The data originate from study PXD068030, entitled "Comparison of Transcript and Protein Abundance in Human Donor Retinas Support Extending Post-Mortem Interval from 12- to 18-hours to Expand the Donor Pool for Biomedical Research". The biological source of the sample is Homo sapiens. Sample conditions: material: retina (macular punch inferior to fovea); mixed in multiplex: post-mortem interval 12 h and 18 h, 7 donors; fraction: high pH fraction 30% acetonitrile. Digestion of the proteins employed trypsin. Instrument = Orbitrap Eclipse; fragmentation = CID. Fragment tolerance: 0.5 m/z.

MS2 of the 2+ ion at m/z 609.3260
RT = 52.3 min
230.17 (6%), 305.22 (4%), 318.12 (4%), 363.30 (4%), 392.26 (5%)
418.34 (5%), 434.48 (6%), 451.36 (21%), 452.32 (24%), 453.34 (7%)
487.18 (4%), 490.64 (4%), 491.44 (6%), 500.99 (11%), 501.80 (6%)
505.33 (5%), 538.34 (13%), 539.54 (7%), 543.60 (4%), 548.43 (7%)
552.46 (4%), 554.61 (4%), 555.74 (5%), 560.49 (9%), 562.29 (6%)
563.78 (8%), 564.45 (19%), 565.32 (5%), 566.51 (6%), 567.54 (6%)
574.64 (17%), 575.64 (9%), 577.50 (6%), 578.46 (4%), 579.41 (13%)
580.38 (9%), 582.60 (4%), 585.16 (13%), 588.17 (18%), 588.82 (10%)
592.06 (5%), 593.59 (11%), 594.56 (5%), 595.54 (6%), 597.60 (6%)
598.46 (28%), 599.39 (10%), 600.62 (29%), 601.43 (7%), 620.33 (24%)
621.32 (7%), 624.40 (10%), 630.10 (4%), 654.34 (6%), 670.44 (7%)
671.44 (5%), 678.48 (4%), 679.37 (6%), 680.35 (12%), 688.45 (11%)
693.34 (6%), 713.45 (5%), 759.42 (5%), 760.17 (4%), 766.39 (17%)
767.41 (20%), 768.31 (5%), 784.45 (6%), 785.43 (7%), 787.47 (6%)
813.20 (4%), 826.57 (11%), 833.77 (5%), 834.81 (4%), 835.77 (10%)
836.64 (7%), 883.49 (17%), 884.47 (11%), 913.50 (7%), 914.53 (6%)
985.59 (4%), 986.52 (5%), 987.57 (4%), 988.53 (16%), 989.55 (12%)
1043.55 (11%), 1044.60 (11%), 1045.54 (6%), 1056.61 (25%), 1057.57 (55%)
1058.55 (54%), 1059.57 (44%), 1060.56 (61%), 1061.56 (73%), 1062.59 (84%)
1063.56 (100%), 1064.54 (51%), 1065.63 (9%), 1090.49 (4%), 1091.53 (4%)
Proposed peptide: (+304.21)-FFAGGVC(+57.02)R [90%]
Modifications: a TMTpro tag on the N-terminus and carbamidomethylation on C7 | Theoretical neutral mass: 1216.6348 Da | Cleavages seen: 5 of 7 | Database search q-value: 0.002 | Protein: Retinol dehydrogenase 12 (RDH12, Q96NR8) | Precursor neutral mass: 1216.637 Da
Identified fragments:
y2-NH3 318.12
b1 452.32
b1 M+1 453.34
prec-H2O^2 600.62
b3 670.44
y7 766.39
b5 784.45
b6 883.49
b6 M+1 884.47
b7 1043.55